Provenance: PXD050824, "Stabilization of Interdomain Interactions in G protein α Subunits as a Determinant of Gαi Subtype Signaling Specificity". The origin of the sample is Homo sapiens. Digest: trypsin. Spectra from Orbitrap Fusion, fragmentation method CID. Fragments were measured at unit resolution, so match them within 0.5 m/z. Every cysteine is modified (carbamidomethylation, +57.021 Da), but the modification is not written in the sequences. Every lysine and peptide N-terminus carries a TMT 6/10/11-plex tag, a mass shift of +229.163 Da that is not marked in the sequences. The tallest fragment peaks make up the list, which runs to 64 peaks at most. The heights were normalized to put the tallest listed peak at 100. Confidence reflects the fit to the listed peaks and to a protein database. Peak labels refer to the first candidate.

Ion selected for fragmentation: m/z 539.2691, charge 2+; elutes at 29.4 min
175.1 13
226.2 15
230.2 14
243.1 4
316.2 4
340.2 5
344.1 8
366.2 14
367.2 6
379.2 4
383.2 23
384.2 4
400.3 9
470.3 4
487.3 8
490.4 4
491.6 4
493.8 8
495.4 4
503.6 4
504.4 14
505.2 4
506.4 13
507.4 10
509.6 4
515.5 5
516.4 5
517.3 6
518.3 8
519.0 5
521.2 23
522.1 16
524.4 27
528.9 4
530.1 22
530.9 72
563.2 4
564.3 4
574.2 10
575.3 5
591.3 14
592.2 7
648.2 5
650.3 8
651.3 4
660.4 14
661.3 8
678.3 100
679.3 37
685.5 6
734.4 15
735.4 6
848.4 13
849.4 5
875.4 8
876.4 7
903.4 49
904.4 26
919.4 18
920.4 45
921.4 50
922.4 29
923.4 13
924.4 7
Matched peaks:
- 175.1: y1
- 400.3: y3
- 487.3: y4
- 734.4: y6
- 344.1: b1
- 504.4: b2
- 591.3: b3
- 678.3: b4
- 903.4: b6
- 383.2: y3-NH3
- 470.3: y4-NH3
- 660.4: b4-H2O
- 316.2: a1
- 563.2: a3
- 650.3: a4
- 875.4: a6
- 574.2: b3-NH3 or y5
- 530.1: precursor-H2O²⁺
- 384.2: y3-NH3+i
- 505.2: b2+i
- 592.2: b3+i
- 679.3: b4+i
- 735.4: y6+i
- 904.4: b6+i
Best hit: NCSSPQR
Match probability: 95%
Chemical formula: C39[13C]4H73N14[15N]O15S
Monoisotopic mass: 1076.5236 Da
Backbone bonds with an ion: 5 of 6
Protein's organism: Homo sapiens
Observed mass: 1076.524 Da
Order taken from the database: P5-Q6